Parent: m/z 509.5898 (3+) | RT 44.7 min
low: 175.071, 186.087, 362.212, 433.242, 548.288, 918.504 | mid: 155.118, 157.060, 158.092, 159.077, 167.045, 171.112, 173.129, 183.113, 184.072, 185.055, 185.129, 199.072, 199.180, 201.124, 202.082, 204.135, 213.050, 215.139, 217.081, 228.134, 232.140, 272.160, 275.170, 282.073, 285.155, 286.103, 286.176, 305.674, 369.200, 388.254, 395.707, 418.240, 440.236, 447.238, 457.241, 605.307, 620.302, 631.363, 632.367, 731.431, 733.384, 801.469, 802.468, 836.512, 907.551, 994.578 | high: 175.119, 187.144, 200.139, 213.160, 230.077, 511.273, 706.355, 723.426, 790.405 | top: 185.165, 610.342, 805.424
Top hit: NDSSESALIVAAHGR, confident
Molecular formula: C62H103N21O24 | Error: -0.6 ppm | Backbone bonds with an ion: 11 of 14 | Protein: Small ribosomal subunit biogenesis GTPase RsgA (rsgA, Q1LK73) | Location: 17-31 | Order not shown by the fragments: N1-D2, S3-E5
Matched peaks:
m/z 610.342: y6
m/z 511.273: y5
m/z 723.426: y7
m/z 175.119: y1
m/z 230.077: b2
m/z 440.236: y4
m/z 836.512: y8
m/z 202.082: a2
m/z 994.578: y10
m/z 158.092: y1-NH3
m/z 369.200: y3
m/z 272.160: SAL internal
m/z 305.674: y6^2
m/z 907.551: y9
m/z 232.140: y2
m/z 213.050: b2-NH3
m/z 362.212: y7^2
Likely also present: VIVTGC[Carbamidomethyl]LGAK, charge 2, m/z 509.29; its peaks: b2 213.160, y3 275.170, y4 388.254, y5 548.288, y6 605.307, y7 706.355, y8 805.424, y9 918.504

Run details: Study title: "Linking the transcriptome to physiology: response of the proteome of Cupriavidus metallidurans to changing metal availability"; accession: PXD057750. Sampled organism(s): Cupriavidus metallidurans CH34. Conditions of this sample: medium: Tris-buffered mineral salt medium with sodium gluconate. Enzymatic digestion was performed using trypsin. Instrument: Orbitrap Exploris 480; fragmentation: HCD.